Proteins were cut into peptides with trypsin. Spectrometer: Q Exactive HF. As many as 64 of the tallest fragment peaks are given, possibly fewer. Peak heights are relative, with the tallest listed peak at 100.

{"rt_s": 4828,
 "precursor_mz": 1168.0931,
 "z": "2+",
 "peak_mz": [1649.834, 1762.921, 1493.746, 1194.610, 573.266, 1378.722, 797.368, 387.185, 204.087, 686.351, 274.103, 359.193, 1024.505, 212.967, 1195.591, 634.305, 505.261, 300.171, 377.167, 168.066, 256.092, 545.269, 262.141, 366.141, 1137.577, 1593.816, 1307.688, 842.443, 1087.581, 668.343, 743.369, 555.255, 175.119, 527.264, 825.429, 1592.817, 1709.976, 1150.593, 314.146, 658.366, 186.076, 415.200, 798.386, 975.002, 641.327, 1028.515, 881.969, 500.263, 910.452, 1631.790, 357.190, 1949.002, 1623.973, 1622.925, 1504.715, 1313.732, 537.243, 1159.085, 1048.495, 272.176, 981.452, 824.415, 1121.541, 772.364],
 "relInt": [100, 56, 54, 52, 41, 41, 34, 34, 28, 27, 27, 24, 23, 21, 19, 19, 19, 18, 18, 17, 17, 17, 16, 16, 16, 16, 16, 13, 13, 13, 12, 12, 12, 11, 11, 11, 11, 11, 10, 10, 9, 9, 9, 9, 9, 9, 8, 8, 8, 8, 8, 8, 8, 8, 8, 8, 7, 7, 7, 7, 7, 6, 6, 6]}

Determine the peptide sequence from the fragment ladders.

Neutral precursor mass: 2334.172 Da, from m/z 1168.0931 at charge 2+.

y ladder as read from the C-terminus, with water plus a proton (19.018) as the base:
y2 262.141: +243.123 = possibly D + K, or R + S
y3 377.167: +115.026 = D
y4 505.261: +128.094 = K
y5 634.305: +129.044 = E
y6 797.368: +163.063 = Y
y7 910.452: +113.084 = L/I
y8 1024.505: +114.053 = N
y9 1137.577: +113.072 = L/I
y10 1194.610: +57.033 = G
y11 1307.688: +113.078 = L/I
y12 1378.722: +71.034 = A
y13 1493.746: +115.024 = D
y14 1592.817: +99.071 = V
y15 1649.834: +57.017 = G
y16 1762.921: +113.087 = L/I
y17 1949.002: +186.081 = W
What is left from the last y ion to MH+: 386.18 = an unresolved gap

In the b series, reading runs from the N-terminus and begins at a proton (1.007):
b(n) 274.103: +273.096 = possibly C(+71.04) + V, or S + W
b(n) 387.185: +113.082 = L/I
b(n) 573.266: +186.081 = W
b(n) 686.351: +113.085 = L/I
b(n) 743.369: +57.018 = G
b(n) 842.443: +99.074 = V
b(n) 1028.515: +186.072 = possibly W, or A + D, or E + G

Reading, N- to C-terminus: [gap 273.096]LWLGVDALGLNLYEKD[gap 243.123] (unresolved stretches are given as masses). L = Leu or Ile.

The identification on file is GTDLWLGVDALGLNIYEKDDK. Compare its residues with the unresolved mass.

GTD weighs 273.096, for the gap of 273.096.
DK weighs 243.122, for the gap of 243.123.
Whole peptide: calculated 2334.174 Da, measured 2334.172.

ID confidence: 0.99
Annotated peaks:
256.09	b3-H2O
262.14	y2
272.18	int. LW-CO
274.10	b3
300.17	int. LW
357.19	int. WLG
359.19	a4
377.17	y3
387.19	b4
415.20	int. DLW
505.26	y4
545.27	a5
555.26	b5-H2O
573.27	b5
634.31	y5
668.34	b6-H2O
686.35	b6
743.37	b7
797.37	y6
825.43	y15++
842.44	b8
881.97	y16++
910.45	y7
975.00	y17++
1024.51	y8
1028.52	b10
1137.58	y9
1159.09	p-H2O++
1194.61	y10
1307.69	y11
1378.72	y12
1493.75	y13
1592.82	y14
1593.82	y14 iso1
1649.83	y15
1762.92	y16
1949.00	y17